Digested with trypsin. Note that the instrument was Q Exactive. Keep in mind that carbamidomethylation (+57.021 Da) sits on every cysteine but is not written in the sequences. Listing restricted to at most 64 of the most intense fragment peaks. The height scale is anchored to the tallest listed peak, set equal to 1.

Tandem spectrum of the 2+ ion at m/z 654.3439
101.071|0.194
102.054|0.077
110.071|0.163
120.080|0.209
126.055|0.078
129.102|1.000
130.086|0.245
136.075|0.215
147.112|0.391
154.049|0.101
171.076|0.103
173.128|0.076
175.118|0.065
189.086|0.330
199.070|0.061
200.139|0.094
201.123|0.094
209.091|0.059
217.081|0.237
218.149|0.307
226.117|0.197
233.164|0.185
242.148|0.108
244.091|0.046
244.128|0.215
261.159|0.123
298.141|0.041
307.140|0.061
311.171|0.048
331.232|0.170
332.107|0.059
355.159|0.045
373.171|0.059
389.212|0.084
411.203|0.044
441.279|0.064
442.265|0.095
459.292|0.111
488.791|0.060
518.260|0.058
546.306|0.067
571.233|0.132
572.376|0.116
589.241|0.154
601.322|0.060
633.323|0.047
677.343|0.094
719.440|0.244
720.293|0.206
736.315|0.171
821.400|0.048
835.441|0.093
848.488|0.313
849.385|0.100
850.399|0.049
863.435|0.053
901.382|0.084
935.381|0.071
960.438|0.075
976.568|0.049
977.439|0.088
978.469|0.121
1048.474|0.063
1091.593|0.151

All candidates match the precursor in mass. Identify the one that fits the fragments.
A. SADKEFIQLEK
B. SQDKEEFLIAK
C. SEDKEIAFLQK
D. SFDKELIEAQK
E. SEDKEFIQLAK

Candidate E. b and y ions that find a matching peak: 1 for A, 4 for B, 10 for C, 1 for D and 17 for E.

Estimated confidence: 99%
Ions assigned: y1-H2O (129.102), y1 (147.112), a2 (189.086), y7 (848.488), y2 (218.149), y1-NH3 (130.086), y6 (719.440), b2 (217.081), int. DK (244.128), imm F (120.080), imm Q (101.071), int. FI-CO (233.164), b6 (736.315), y3 (331.232), b5 (589.241), y9 (1091.593), b5-H2O (571.233), int. FI (261.159), y5 (572.376), y4 (459.292), int. IQ (242.148), b7 (849.385), y4-NH3 (442.265), y2-H2O (200.139), y2-NH3 (201.123), b8 (977.439), imm E (102.054), b8-NH3 (960.438), y9++ (546.306), y4-H2O (441.279), b2-H2O (199.070), y8++ (488.791), b3 (332.107), int. EDK (373.171), int. EFIQ (518.260), y8 (976.568), a7 (821.400), int. EDK-H2O (355.159)